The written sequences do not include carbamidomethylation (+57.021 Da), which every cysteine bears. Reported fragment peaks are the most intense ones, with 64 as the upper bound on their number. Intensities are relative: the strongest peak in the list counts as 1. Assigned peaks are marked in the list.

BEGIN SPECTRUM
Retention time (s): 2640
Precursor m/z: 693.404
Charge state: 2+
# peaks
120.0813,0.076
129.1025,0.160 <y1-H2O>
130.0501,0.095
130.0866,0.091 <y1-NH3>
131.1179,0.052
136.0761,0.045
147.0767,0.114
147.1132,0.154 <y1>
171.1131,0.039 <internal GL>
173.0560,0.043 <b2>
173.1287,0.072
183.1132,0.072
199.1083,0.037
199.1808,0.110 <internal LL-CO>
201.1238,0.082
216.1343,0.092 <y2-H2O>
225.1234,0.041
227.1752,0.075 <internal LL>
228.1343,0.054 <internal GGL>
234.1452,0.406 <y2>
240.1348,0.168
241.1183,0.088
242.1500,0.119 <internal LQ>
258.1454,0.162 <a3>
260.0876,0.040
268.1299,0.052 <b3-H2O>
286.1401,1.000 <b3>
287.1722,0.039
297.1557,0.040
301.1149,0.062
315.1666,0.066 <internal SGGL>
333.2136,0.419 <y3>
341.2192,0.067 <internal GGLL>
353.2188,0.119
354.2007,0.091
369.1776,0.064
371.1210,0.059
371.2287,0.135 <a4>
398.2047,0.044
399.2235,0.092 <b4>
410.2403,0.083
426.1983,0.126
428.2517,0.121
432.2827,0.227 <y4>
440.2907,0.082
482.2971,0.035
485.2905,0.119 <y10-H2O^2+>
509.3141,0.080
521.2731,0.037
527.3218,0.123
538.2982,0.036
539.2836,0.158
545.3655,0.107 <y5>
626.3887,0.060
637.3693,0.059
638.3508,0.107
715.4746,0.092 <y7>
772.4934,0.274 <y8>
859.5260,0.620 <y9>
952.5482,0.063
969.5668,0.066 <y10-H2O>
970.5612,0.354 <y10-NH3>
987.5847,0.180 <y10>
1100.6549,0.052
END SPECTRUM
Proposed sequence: GDLLQSGGLLVVSK
Assignment confidence: firm, 99%
Other candidates: -
Formula: C61H108N16O20
Monoisotopic mass: 1384.7926 Da
Explained intensity: 66%
Protein: Prostamide/prostaglandin F synthase (PRXL2B, Q8TBF2)
Position in protein: 140-153
Protein's organism: Homo sapiens
Measured neutral mass: 1384.793 Da
Residues the ladder does not order: G1-D2, G8-L9

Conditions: Material from Homo sapiens was analysed. MS2 fragmentation method: HCD.